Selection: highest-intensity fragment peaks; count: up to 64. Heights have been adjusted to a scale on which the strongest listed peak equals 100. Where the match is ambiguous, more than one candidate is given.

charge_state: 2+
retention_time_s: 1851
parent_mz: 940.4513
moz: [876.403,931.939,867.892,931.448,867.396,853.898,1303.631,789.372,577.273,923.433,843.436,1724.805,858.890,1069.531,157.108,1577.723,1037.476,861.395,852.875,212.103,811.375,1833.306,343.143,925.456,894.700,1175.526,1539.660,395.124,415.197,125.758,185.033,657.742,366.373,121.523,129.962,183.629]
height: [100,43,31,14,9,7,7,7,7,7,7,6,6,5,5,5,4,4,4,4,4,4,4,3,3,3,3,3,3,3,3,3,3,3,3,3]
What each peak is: no ion series assigned
Best candidate: no confident match
Neutral mass: 1878.888 Da

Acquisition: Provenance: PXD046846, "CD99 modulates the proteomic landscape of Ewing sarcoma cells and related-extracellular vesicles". Sample source (organism): Homo sapiens. Sample details: strain: TC-71; material: extracellular vesicles from cell culture medium; health: Ewing sarcoma; medium: IMDM with 10% vesicle-depleted fetal bovine serum; time: 24 h conditioning; extract: RIPA lysate, tryptic digest. For digestion, trypsin was used. The measurements were made on Q Exactive.